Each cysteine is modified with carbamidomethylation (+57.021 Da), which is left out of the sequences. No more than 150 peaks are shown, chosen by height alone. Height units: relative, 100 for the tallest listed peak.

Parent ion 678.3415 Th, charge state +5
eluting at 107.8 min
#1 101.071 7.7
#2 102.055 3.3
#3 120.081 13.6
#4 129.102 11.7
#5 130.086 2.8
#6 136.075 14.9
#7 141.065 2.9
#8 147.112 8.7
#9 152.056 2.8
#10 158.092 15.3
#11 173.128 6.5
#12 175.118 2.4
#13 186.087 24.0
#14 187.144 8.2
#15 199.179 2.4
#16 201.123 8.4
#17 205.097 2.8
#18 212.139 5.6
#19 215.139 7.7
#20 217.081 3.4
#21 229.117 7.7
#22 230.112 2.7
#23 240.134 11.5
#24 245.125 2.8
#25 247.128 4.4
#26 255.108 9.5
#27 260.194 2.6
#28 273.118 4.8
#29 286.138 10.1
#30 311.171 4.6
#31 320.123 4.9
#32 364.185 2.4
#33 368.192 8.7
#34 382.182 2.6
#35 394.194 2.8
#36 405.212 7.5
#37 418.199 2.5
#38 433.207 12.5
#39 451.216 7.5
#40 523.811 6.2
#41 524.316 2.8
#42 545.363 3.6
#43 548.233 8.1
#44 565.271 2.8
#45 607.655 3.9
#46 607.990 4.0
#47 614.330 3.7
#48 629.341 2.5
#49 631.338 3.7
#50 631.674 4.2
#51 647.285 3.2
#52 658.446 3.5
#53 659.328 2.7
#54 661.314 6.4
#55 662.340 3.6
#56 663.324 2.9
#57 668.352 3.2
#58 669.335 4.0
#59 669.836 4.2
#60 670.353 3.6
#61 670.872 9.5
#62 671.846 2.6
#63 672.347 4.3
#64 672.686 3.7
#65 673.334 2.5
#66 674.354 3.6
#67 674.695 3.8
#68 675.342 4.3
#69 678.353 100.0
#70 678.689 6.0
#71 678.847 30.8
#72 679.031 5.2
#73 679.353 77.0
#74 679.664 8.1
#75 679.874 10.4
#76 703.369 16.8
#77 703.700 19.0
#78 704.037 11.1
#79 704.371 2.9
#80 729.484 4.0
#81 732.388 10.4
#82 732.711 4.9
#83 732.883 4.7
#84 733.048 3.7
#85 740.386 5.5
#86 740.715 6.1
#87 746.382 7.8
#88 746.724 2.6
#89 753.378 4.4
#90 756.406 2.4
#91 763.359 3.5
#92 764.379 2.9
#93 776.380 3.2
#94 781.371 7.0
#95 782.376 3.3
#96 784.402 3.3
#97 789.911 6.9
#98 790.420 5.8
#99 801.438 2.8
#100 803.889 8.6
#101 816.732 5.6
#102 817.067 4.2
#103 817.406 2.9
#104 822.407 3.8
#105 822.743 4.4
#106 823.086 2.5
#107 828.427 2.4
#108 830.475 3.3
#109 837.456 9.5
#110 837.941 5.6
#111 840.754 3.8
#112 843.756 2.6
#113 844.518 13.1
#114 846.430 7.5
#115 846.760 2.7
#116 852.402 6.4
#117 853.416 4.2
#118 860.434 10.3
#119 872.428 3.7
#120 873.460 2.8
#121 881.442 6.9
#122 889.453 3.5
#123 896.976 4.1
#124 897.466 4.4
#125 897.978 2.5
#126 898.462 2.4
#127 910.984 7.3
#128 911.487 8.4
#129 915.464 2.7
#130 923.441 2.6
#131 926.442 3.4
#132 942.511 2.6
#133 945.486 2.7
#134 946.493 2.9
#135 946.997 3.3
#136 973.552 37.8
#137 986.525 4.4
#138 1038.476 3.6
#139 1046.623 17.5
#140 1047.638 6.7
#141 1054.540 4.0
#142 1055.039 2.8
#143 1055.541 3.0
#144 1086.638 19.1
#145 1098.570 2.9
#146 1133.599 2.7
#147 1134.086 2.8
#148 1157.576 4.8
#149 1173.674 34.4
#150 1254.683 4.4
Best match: KSETFSTAADNQSEVTIHVLQGERPMAAQNK (prob. 90%)
Modifications: none
Calculated monoisotopic mass: 3386.6525 Da
Precursor error: +5.5 ppm
Bonds covered: 13 of 30
Order not fixed by the main ion series: K1-T7, N11-Q12, T16-I17, H18-V19, L20-E23, R24-P25, M26-N30
Fragment matches:
703.70	y19+++ isotope
703.37	y19+++
120.08	imm. F
129.10	y1-H2O+
704.04	y19+++ 2nd isotope
837.46	y15-H2O++
147.11	y1+
101.07	imm. Q
781.37	b7+
789.91	y14++
852.40	b8+
790.42	y14++ isotope
837.94	y15-NH3++
753.38	a7+
822.74	y22+++ isotope
631.67	y17+++ isotope
896.98	y16++
1054.54	y19++
822.41	y22+++
631.34	y17+++
674.35	y18+++
662.34	y6+
1038.48	b10+
763.36	b7-H2O+
947.00	y17++ isotope
782.38	b7+ isotope
102.06	imm. E
1055.54	y19++ 2nd isotope
663.32	y12-NH3++
704.37	y19+++ 3rd isotope
946.49	y17++
130.09	y1-NH3+
1055.04	y19++ isotope
915.46	y8+
382.18	b7-H2O++
923.44	b9+
671.85	y12++
418.20	b8-NH3++

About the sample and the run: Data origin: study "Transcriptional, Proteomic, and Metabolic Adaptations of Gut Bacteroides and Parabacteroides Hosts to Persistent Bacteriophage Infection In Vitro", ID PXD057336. Protease used: trypsin. Instrument: Orbitrap Exploris 480; fragmentation: HCD.